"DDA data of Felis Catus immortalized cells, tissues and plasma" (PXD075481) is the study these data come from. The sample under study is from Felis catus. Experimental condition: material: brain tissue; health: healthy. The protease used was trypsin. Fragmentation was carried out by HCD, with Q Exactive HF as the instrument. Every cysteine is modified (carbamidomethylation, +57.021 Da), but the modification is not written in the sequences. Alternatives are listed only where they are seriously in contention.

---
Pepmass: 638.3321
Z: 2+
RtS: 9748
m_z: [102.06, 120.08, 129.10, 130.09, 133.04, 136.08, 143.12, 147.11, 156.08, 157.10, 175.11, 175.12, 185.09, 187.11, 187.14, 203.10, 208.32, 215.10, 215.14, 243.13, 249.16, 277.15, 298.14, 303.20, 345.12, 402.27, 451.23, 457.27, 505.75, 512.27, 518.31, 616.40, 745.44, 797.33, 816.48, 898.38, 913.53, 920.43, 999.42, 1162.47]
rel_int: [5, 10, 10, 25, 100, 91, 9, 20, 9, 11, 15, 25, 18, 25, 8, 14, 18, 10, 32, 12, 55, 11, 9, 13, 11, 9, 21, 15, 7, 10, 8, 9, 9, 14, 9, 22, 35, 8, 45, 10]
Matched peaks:
102.06,immonium E
129.10,y1-H2O
130.09,y1-NH3
133.04,immonium C(cam)
147.11,y1
175.11,a2
185.09,b2-H2O
203.10,b2
298.14,int PAE
303.20,y3
345.12,b3-H2O
402.27,y4
457.27,y9++
512.27,int PAETL
616.40,y6
745.44,y7
816.48,y8
913.53,y9
Proposed peptides:
- TTCPAETLVGVK: 99%
Mods: only the fixed ones | Precursor error: -3.4 ppm | Intensity explained: 42% | Bond coverage: 8 of 11 | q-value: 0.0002 | Protein match: A kinase-anchoring proteins AKAP-5 and AKAP-12 calmodulin (CaM)-binding domain-containing protein (AKAP12, A0ABI7Y1Y1) | Residues: 1036-1047 | Taxon: Felis catus | Measured neutral mass: 1274.650 Da | Residues whose order the peaks leave open: T7-L8, G10-V11